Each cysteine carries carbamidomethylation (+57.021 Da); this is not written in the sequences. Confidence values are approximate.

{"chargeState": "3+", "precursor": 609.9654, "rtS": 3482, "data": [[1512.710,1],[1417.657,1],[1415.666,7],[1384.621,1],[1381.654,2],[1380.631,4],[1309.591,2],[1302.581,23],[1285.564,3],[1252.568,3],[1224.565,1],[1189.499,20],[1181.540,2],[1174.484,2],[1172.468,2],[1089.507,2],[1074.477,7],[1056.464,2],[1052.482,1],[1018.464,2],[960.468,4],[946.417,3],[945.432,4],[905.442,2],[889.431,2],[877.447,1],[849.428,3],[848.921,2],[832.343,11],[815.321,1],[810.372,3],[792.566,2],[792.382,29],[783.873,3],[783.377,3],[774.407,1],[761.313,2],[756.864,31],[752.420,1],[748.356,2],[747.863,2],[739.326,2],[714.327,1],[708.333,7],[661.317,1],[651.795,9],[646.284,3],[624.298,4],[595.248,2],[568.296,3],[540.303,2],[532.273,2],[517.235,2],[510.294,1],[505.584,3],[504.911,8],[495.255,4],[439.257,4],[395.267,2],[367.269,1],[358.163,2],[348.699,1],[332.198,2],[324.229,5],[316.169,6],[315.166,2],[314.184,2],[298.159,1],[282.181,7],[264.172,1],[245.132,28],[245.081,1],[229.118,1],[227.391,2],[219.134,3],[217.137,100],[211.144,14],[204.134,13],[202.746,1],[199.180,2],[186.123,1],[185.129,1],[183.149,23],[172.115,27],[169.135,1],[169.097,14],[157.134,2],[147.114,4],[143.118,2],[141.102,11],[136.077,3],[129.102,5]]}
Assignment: MIAPILDEIADEYQGK with a sodium ion in place of a proton (+21.982 Da); the site is not settled (prob. 90%)
Observed mass: 1826.874 Da
Interpreted peaks: 129.102 [y1-H2O], 136.077 [immonium Y], 141.102 [AP-CO internal], 147.114 [y1], 157.134 [IA-CO internal], 169.097 [AP internal], 183.149 [PI-CO internal], 185.129 [IA internal], 186.123 [y2-H2O], 204.134 [y2], 211.144 [PI internal], 217.137 [a2], 229.118 [LD internal], 245.132 [b2], 282.181 [IAP internal], 298.159 [b3-H2O], 314.184 [y3-H2O], 315.166 [y3-NH3], 316.169 [b3], 324.229 [PIL internal], 332.198 [y3], 358.163 [LDE internal], 395.267 [IAPI internal], 439.257 [PILD internal], 495.255 [y4], 504.911 [y13+++], 568.296 [PILDE internal], 595.248 [y10++], 624.298 [y5], 651.795 [y11++], 708.333 [y12++], 747.863 [y13-H2O++], 748.356 [y13-NH3++], 756.864 [y13++], 761.313 [y6], 783.377 [y14-H2O++], 783.873 [y14-NH3++], 792.382 [y14++], 815.321 [y7-NH3], 832.343 [y7], 848.921 [y15++], 849.428 [y15++ 13C], 945.432 [y8], 1056.464 [y9-H2O], 1074.477 [y9], 1172.468 [y10-NH3], 1189.499 [y10], 1285.564 [y11-NH3], 1302.581 [y11], 1415.666 [y12], 1512.710 [y13]

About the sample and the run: The study covers Escherichia coli and Saccharomyces cerevisiae. Experimental condition: material: recombinant Trx-Pol32 RBM (aa 248-264) fusion protein expressed in E. coli; treatment: in vitro kinase reaction with TAP-tagged Rim11. Proteins were digested with trypsin. These are HCD spectra acquired on Orbitrap Exploris 480.